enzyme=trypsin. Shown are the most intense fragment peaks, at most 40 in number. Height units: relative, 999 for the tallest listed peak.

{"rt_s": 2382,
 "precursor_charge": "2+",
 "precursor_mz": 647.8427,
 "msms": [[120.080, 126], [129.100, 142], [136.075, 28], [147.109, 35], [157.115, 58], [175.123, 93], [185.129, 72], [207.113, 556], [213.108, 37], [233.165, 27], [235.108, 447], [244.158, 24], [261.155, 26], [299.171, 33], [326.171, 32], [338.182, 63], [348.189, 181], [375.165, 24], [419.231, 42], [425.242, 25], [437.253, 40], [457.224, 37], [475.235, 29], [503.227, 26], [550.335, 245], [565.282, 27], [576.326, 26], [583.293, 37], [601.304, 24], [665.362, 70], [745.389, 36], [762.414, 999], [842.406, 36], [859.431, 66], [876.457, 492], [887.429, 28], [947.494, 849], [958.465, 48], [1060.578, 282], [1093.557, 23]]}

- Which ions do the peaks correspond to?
  - y2 +YR, 338.182
- y3 +V, 437.253
- y4 +L, 550.335
- y5 +D, 665.362
- y6 +P, 762.414
- y7 +N, 876.457
- y8 +A, 947.494
- y9 +I, 1060.578
- b2 +SF, 235.108
- b3 +I, 348.189
- b4 +A, 419.231
- y6-NH3, 745.389
- y7-NH3, 859.431
- a2, 207.113
- int. IA, 185.129
- int. IAN, 299.171
- int. PDL, 326.171
- int. PDLV, 425.242
- imm F, 120.080
- imm Y, 136.075

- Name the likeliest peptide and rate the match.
  SFIANPDLVYR
Match confidence: 0.99

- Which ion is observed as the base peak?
  It is y6 at m/z 762.414: the last 6 residues (PDLVYR), charge 1+.